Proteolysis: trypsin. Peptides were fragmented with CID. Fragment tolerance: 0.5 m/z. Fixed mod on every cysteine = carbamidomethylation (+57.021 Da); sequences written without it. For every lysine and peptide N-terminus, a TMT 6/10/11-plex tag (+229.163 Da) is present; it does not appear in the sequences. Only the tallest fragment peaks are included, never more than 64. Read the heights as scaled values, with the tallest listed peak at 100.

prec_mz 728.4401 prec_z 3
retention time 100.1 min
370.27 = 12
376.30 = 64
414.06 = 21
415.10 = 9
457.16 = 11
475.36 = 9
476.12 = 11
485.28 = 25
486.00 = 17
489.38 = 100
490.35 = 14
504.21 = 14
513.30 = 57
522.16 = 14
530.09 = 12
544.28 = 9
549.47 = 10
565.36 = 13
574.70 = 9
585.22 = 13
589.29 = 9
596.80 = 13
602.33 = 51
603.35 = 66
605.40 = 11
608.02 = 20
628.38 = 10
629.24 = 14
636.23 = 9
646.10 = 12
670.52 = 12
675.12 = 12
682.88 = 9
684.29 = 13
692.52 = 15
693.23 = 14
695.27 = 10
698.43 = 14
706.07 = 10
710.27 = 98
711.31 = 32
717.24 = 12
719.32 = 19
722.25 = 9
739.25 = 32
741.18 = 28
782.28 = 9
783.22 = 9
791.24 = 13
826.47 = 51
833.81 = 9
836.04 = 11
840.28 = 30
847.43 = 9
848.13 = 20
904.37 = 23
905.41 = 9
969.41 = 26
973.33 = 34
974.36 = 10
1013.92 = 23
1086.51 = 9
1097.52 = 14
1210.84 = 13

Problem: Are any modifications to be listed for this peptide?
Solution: No reportable modification.

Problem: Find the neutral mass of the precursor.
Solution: 2182.298 Da, which is the difference m/z − 1.00728 multiplied by 3.

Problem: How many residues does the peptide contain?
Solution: 15 amino acid residues.

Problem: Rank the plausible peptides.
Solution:
1. ALVPMVEQLFSHLLK - very strong

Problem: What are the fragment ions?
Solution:
- y4 2+, 370.27
- y1, 376.30
- b7 2+ or a3, 485.28
- y2, 489.38
- y2 13C, 490.35
- b3, 513.30
- b8 2+, 549.47
- y3, 602.33
- y8 2+, 608.02
- y4, 739.25
- b5, 741.18
- b12 2+, 791.24
- y5, 826.47
- y12 2+, 836.04
- b6, 840.28
- b13 2+, 848.13
- b14 2+, 904.37
- b7, 969.41
- y6, 973.33
- y6 13C, 974.36
- y7, 1086.51
- b8, 1097.52

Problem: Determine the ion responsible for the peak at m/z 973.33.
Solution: m/z 973.33 represents y6, namely the last 6 residues (FSHLLK), charge 1+.

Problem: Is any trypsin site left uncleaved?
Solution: There are none.

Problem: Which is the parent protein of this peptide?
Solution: Huntingtin (HTT, P42858), residues 1133 to 1147.

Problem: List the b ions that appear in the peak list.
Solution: b3, b5, b6, b7, b8, b12, b13 and b14.